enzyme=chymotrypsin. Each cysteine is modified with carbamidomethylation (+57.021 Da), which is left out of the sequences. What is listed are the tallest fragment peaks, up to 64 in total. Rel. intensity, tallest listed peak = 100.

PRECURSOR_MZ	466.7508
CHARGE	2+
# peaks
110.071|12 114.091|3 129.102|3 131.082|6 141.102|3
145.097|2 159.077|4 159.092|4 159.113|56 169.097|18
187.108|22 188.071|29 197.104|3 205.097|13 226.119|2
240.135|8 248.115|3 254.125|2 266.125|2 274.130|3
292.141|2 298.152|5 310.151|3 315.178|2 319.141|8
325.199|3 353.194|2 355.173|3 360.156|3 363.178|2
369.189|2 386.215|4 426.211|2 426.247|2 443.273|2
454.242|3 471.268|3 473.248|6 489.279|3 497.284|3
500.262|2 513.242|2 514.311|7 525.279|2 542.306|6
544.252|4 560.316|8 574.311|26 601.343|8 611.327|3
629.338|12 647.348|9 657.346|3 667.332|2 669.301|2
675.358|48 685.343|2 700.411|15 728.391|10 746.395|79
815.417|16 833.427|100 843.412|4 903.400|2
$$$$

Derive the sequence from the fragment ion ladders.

Precursor m/z 466.7508 at 2+ works out to 931.487 Da neutral mass.

y ions read from the C-terminal end; the starting point is water plus a proton (19.018):
y1 205.097: +186.079 = W
y? 574.311: +369.214 = residues not identified by this step
y? 675.358: +101.047 = T
y? 746.395: +71.037 = A
y? 833.427: +87.032 = S
From the last y ion to the intact peptide (MH+): 99.07 = V

The b series goes from the N-terminus, and its starting value is a proton (1.007):
b2 187.108: +186.101 = possibly S + V (order not shown)
b? 629.338: +442.230 = residues not identified by this step
Remainder from the last b ion to MH+ minus water: 285.15 = possibly E + R, or V + W (order not shown)

The complement of y 574.311 lies 270.15 from b 629.338: possibly N + R (order not shown)
The complement of y 205.097 lies 99.07 from b 629.338: V

Putting the steps together: VSAT(270.15 Da)VW. This is not a full sequence.

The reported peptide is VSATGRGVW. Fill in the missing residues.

The gap of 270.15 is GRG, calculated 270.144.
The whole peptide comes to 931.488 Da, against 931.487 measured.

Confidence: very high, 99%
Assignments:
131.082  SA-CO internal
159.077  SA internal
159.092  imm. W
159.113  a2
169.097  b2-H2O
187.108  b2
205.097  y1
240.135  b3-H2O
315.178  TGR internal
386.215  ATGR internal
500.262  y4-NH3
574.311  y5
601.343  a7
611.327  b7-H2O
629.338  b7
657.346  y6-H2O
675.358  y6
746.395  y7
815.417  y8-H2O
833.427  y8